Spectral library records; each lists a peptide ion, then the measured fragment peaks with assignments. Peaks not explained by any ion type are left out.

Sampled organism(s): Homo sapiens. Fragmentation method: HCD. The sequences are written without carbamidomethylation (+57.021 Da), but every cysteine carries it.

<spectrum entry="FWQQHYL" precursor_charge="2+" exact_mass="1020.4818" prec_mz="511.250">
<masses>110.072 120.081 136.076 159.092 295.167 306.161 334.156 364.170 394.183 429.200 432.226 437.715 445.705 462.218 502.246 502.736 542.275 543.255 557.250 560.284 580.262 671.319 688.342 727.333 874.421 890.402</masses>
<heights>628 9355 2536 1391 1214 9560 8236 666 893 1529 3139 2442 413 718 789 1146 988 1667 886 2340 364 7402 9999 1488 4377 5068</heights>
<assignment>"Imm-H" "Imm-F" "Imm-Y" "Imm-W" "y2" "a2" "b2" "b5++" "internal-QQH" "y6-NH3++" "y3" "y6++" "b6++" "b3" "parent-H2O++" "parent-NH3++" "y4-H2O" "y4-NH3" "internal-QQHY" "y4" "internal-WQQH" "y5-NH3" "y5" "b5" "y6" "b6"</assignment>
</spectrum>
Assignment confidence: 99%

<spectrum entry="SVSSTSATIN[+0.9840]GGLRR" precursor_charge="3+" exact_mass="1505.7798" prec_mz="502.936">
<masses>131.082 159.077 159.113 171.077 175.120 187.108 189.088 201.124 228.135 229.118 230.078 274.140 279.678 337.192 343.162 393.736 444.260 479.779 523.293 541.326 558.349 573.816 617.333 651.842 652.348 656.351 660.848 673.372 870.478</masses>
<heights>1187 675 9999 301 1523 2851 300 956 273 388 445 350 2192 1061 299 287 487 612 1399 316 2793 1319 1537 718 776 817 9872 1069 317</heights>
<assignment>"internal-SA-CO" "internal-SA" "a2" "internal-ST-H2O" "y1" "b2" "internal-ST" "internal-IN[+0.9840]-CO" "internal-GGL" "internal-IN[+0.9840]" "internal-N[+0.9840]GG" "b3" "y5++" "y6++" "b4-H2O" "y7++" "y8++" "y9++" "y10++" "y5-NH3" "y5" "y11++" "y12++" "y13-H2O++" "y13-H2O++ isotope" "y6-NH3" "y13++" "y6" "y8-NH3"</assignment>
</spectrum>
Assignment confidence: 99%

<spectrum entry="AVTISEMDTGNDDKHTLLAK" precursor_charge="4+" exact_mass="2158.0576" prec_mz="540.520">
<masses>129.103 143.118 147.113 171.113 187.145 189.088 201.124 215.140 217.083 254.151 272.160 331.234 367.236 438.236 438.567 476.578 520.256 536.021 536.271 545.364 583.311 592.283 606.322 629.970 656.849 663.661 714.359 770.872 771.374 779.882 780.383 810.519 835.409 835.894 844.401 878.917 879.413 887.920</masses>
<heights>192 5151 188 2558 6025 624 531 2313 963 411 734 171 222 244 367 210 154 1037 1394 178 224 1595 1190 361 1806 1052 2863 207 248 2119 2450 186 234 153 1164 925 1216 9999</heights>
<assignment>"y1-H2O" "a2" "y1" "b2" "internal-TI-CO" "internal-SE-CO" "y2-NH3" "internal-TI" "internal-SE" "b3-H2O" "b3" "y3" "b4-H2O" "y12+++" "y12+++ isotope" "y13+++" "y14+++" "parent-H2O++++" "parent-NH3++++" "y5" "b6-H2O" "y16+++" "y11++" "y17+++" "y12++" "y18+++" "y13++" "y14-H2O++" "y14-NH3++" "y14++" "y14++ isotope" "y7" "y15-H2O++" "y15-NH3++" "y15++" "y16-H2O++" "y16-NH3++" "y16++"</assignment>
</spectrum>
Assignment confidence: 99%